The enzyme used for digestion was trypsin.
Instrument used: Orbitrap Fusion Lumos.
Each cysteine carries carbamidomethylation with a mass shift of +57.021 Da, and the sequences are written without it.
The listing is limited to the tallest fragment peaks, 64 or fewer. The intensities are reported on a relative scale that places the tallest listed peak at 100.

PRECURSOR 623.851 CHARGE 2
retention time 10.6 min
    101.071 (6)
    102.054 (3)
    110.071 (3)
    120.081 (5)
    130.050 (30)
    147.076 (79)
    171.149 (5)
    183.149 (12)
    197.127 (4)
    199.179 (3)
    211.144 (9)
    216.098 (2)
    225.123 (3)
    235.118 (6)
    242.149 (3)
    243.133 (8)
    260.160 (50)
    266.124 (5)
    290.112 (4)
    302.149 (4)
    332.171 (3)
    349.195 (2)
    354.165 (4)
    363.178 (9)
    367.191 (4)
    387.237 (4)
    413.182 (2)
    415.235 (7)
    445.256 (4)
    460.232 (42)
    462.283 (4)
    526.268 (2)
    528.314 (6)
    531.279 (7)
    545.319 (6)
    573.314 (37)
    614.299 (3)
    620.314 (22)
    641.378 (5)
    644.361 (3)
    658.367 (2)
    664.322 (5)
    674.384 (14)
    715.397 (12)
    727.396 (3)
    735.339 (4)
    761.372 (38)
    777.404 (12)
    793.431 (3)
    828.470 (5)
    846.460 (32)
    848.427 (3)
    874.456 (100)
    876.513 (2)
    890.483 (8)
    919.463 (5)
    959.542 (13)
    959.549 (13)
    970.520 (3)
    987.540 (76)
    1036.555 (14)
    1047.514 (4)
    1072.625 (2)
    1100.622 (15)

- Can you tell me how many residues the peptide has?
  11 residues.

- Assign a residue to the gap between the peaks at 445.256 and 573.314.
  The spacing comes out at 128.058. That corresponds to glutamine (Q), residue mass 128.059.

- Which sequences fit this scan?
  {"LPPHQPGFILQ": "99%"}

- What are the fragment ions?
  101.07: imm Q, 110.07: imm H, 120.08: imm F, 130.05: y1-17, 147.08: y1, 183.15: a2, 211.14: b2, 235.12: int PH, 242.15: y2-18, 243.13: y2-17, 260.16: y2, 266.12: int HQ, 302.15: int PGF, 332.17: int PPH, 363.18: int PHQ, 415.24: int PGFI, 445.26: b4, 460.23: int PPHQ, 528.31: int PGFIL, 545.32: a5, 573.31: b5, 614.30: int PPHQPG, 664.32: int PHQPGF, 674.38: y6, 846.46: a8, 874.46: b8, 959.54: a9, 970.52: b9-17, 987.54: b9, 1036.56: y9, 1072.63: a10, 1100.62: b10